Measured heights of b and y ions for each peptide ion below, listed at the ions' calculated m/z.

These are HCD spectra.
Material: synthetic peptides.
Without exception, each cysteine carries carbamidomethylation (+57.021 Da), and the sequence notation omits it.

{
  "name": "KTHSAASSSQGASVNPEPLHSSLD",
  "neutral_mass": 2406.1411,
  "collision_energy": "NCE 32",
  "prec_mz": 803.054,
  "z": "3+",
  "mz": [134.045, 247.129, 367.209, 429.209, 493.239, 497.746, 521.749, 525.278, 554.767, 557.268, 558.252, 596.315, 600.784, 650.318, 671.336, 683.347, 707.339, 768.389, 770.379, 857.411, 897.431, 977.461, 985.470, 994.484, 1042.491, 1108.527, 1113.528, 1200.560, 1294.627, 1413.672],
  "abundance": [0.05, 0.10, 0.08, 0.09, 0.22, 0.38, 0.65, 0.07, 0.09, 0.77, 0.46, 0.22, 0.56, 0.14, 0.06, 0.15, 0.22, 0.98, 0.15, 0.15, 0.14, 0.06, 0.18, 1.00, 0.13, 0.40, 0.21, 0.09, 0.07, 0.06],
  "ion": ["y1", "y2", "b3", "b9^2", "b10^2", "y9^2", "b11^2", "b5", "y10^2", "b12^2", "y5", "b6", "b13^2", "b14^2", "y6", "b7", "b15^2", "y7", "b8", "b9", "y8", "y20^2", "b10", "y9", "b11", "y10", "b12", "b13", "y12", "b15"]
}

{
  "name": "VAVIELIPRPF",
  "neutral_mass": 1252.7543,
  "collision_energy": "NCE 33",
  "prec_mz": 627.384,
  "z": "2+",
  "mz": [166.086, 171.113, 263.139, 270.181, 383.265, 419.240, 492.797, 512.308, 516.293, 625.392, 629.377, 742.461, 871.504, 984.588, 991.630, 1083.656, 1154.693],
  "abundance": [0.04, 0.63, 0.08, 0.59, 0.07, 0.04, 0.01, 0.15, 1.00, 0.08, 0.42, 0.56, 0.79, 0.53, 0.02, 0.12, 0.04],
  "ion": ["y1", "b2", "y2", "b3", "b4", "y3", "y8^2", "b5", "y4", "b6", "y5", "y6", "y7", "y8", "b9", "y9", "y10"]
}

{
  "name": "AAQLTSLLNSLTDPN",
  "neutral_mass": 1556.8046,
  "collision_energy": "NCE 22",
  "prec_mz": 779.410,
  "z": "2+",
  "mz": [133.061, 230.114, 271.140, 345.140, 384.224, 446.188, 485.272, 559.272, 572.304, 646.304, 685.388, 760.347, 798.472, 873.431, 912.515, 986.515, 999.547, 1073.547, 1112.631, 1174.595, 1213.679, 1328.706],
  "abundance": [0.01, 1.00, 0.07, 0.22, 0.05, 0.07, 0.09, 0.07, 0.02, 0.08, 0.09, 0.16, 0.15, 0.13, 0.07, 0.04, 0.07, 0.06, 0.05, 0.05, 0.07, 0.21],
  "ion": ["y1", "y2", "b3", "y3", "b4", "y4", "b5", "y5", "b6", "y6", "b7", "y7", "b8", "y8", "b9", "y9", "b10", "y10", "b11", "y11", "b12", "b13"]
}

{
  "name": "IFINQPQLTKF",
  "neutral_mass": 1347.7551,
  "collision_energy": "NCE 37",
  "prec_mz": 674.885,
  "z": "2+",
  "mz": [166.086, 261.160, 294.181, 374.244, 395.229, 488.287, 508.313, 616.345, 636.372, 733.424, 975.526, 1088.610, 1235.678],
  "abundance": [0.04, 1.00, 0.31, 0.05, 0.16, 0.03, 0.10, 0.02, 0.02, 0.35, 0.09, 0.07, 0.02],
  "ion": ["y1", "b2", "y2", "b3", "y3", "b4", "y4", "b5", "y5", "y6", "y8", "y9", "y10"]
}

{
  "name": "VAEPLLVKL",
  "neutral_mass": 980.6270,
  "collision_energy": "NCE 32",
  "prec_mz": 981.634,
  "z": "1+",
  "mz": [171.113, 260.197, 300.155, 359.265, 397.208, 472.349, 510.292, 623.376, 682.486, 722.445, 811.529],
  "abundance": [0.16, 0.35, 0.21, 0.19, 0.14, 0.17, 0.53, 1.00, 0.56, 0.46, 0.07],
  "ion": ["b2", "y2", "b3", "y3", "b4", "y4", "b5", "b6", "y6", "b7", "y7"]
}

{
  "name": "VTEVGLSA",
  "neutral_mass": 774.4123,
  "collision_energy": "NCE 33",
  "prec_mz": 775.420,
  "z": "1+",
  "mz": [177.087, 201.123, 330.166, 429.234, 446.261, 486.256, 599.340],
  "abundance": [0.40, 0.64, 1.00, 0.11, 0.15, 0.27, 0.09],
  "ion": ["y2", "b2", "b3", "b4", "y5", "b5", "b6"]
}

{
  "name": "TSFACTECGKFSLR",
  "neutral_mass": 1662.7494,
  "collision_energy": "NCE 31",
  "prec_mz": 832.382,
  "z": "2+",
  "mz": [175.119, 189.087, 336.155, 375.235, 407.193, 522.303, 629.289, 664.808, 707.420, 738.342, 781.858, 867.451, 996.493, 1097.541, 1257.571, 1328.609, 1475.677],
  "abundance": [0.40, 0.20, 0.40, 0.30, 0.30, 0.40, 0.60, 0.70, 0.40, 0.90, 0.30, 0.60, 0.50, 0.90, 1.00, 0.60, 0.10],
  "ion": ["y1", "b2", "b3", "y3", "b4", "y4", "y10^2", "y11^2", "y6", "y12^2", "y13^2", "y7", "y8", "y9", "y10", "y11", "y12"]
}

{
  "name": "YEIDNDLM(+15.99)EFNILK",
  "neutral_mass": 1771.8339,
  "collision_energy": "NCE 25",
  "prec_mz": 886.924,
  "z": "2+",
  "mz": [147.113, 260.197, 293.113, 373.281, 406.197, 487.324, 521.224, 626.816, 634.392, 635.267, 684.329, 740.871, 750.294, 763.435, 805.393, 863.378, 910.470, 1010.414, 1023.554, 1138.581, 1139.456, 1252.624, 1286.525, 1367.651, 1400.568, 1480.735, 1513.651, 1609.778, 1626.736],
  "abundance": [0.16, 0.29, 1.00, 0.10, 0.14, 0.21, 0.13, 0.06, 0.13, 0.05, 0.04, 0.39, 0.10, 0.20, 0.03, 0.03, 0.29, 0.03, 0.23, 0.19, 0.02, 0.21, 0.02, 0.45, 0.03, 0.22, 0.06, 0.02, 0.02],
  "ion": ["y1", "y2", "b2", "y3", "b3", "y4", "b4", "y10^2", "y5", "b5", "y11^2", "y12^2", "b6", "y6", "y13^2", "b7", "y7", "b8", "y8", "y9", "b9", "y10", "b10", "y11", "b11", "y12", "b12", "y13", "b13"]
}